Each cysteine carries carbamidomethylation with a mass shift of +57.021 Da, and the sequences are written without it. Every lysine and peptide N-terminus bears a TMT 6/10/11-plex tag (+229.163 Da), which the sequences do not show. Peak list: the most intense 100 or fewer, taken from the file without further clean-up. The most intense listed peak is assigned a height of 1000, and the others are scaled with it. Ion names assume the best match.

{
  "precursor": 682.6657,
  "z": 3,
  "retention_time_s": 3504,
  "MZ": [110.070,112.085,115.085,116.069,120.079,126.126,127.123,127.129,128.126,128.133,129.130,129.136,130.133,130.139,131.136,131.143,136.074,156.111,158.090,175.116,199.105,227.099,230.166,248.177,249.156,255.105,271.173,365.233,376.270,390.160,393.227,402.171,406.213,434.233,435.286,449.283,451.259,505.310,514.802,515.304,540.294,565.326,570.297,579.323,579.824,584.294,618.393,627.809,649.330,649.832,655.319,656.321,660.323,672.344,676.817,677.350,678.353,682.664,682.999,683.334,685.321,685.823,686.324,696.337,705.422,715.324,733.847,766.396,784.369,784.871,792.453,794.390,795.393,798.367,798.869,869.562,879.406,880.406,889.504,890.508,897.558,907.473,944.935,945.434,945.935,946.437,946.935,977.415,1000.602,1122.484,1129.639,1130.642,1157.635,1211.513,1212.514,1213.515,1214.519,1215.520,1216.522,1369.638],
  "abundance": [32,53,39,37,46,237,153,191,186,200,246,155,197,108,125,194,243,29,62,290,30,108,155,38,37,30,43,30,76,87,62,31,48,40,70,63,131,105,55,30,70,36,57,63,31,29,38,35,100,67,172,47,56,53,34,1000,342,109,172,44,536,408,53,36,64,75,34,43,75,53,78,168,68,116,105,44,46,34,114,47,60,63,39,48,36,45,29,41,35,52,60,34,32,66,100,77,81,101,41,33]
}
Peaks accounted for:
m/z 112.085: immonium R-NH3
m/z 120.079: immonium F
m/z 126.126: reporter
m/z 127.123: reporter
m/z 127.129: reporter
m/z 128.126: reporter
m/z 128.133: reporter
m/z 129.130: reporter
m/z 129.136: reporter
m/z 130.133: reporter
m/z 130.139: reporter
m/z 131.136: reporter
m/z 131.143: reporter
m/z 136.074: immonium Y
m/z 158.090: y1-NH3
m/z 175.116: y1
m/z 199.105: int. PE-CO
m/z 227.099: int. PE
m/z 230.166: whole tag
m/z 271.173: y2-NH3
m/z 365.233: a1
m/z 390.160: int. PEY
m/z 393.227: b1
m/z 406.213: b4²⁺
m/z 434.233: y3-NH3
m/z 451.259: y3
m/z 540.294: b2
m/z 584.294: b7²⁺
m/z 627.809: b8²⁺
m/z 655.319: b3
m/z 656.321: b3 13C
m/z 660.323: y5-NH3
m/z 677.350: y5
m/z 678.353: y5 13C
m/z 682.664: precursor³⁺
m/z 682.999: precursor³⁺ 13C
m/z 683.334: precursor³⁺ 13C2
m/z 685.321: b9²⁺
m/z 685.823: b9²⁺ 13C
m/z 686.324: b9²⁺ 13C2
m/z 696.337: y11²⁺
m/z 733.847: b10²⁺
m/z 794.390: b4-NH3
m/z 795.393: b4-NH3 13C
m/z 798.367: b11²⁺
m/z 798.869: b11²⁺ 13C
m/z 879.406: y7
m/z 880.406: y7 13C
m/z 907.473: b5-NH3
m/z 1122.484: y9
m/z 1369.638: b9
Best candidate: YFDRINESDPEYLR (confidence 99%)
Calculated monoisotopic mass: 2045.0057 Da; Precursor error: -14.9 ppm; Intensity explained: 73%; Bond coverage: 11 of 13; Neutral mass: 2044.975 Da

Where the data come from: The origin of the sample is Mus musculus. Sample details: run type: fraction series; material: striatum; mixed conditions: vehicle + L-dopa and sitagliptin + L-dopa; fraction: fraction 09. Proteins were cut into peptides with trypsin. Instrument used: Orbitrap Exploris 240. Fragmentation used: HCD.